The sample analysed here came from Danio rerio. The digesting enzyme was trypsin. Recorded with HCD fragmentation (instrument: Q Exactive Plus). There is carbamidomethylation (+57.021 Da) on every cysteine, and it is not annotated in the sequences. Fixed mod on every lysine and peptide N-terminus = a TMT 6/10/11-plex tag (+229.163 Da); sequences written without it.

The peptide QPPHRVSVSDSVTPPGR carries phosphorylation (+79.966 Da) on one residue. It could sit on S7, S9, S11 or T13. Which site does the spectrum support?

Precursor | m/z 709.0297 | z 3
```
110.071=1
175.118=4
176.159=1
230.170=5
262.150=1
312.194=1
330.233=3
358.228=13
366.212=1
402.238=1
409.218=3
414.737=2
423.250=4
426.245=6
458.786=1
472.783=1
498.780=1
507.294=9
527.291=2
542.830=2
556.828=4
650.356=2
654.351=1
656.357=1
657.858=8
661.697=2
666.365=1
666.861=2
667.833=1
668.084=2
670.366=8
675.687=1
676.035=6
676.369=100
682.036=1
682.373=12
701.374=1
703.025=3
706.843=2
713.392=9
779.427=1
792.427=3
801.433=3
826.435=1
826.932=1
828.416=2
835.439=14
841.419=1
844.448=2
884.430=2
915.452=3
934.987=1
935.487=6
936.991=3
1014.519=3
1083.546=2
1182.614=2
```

Looking at y9 at 915.452 and y10 at 1014.519, the match is with S7, not with S9. Looking at y7 at 713.392, y9 at 915.452 and y10 at 1014.519, the match is with S7, not with S11. Fits S7, not T13: y7 at 713.392, y9 at 915.452 and y10 at 1014.519. S7 is the site: QPPHRVS(+79.97)VSDSVTPPGR.

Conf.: 99%
Ions assigned: 110.071 [imm. H], 175.118 [y1], 230.170 [tag ion], 330.233 [a1], 358.228 [b1], 409.218 [y4-17], 414.737 [b5-17^2], 423.250 [b5^2], 426.245 [y4], 472.783 [b6^2], 507.294 [b7-98^2], 527.291 [y5], 556.828 [b8-98^2], 657.858 [b10-98^2], 676.369 [prec-98^3], 701.374 [b11-98^2], 703.025 [prec-18^3], 706.843 [b10^2], 713.392 [y7], 801.433 [b13-98^2], 828.416 [y8], 835.439 [y16-98^2], 841.419 [b13-18^2], 884.430 [y16^2], 915.452 [y9], 1014.519 [y10], 1083.546 [y11-98], 1182.614 [y12-98]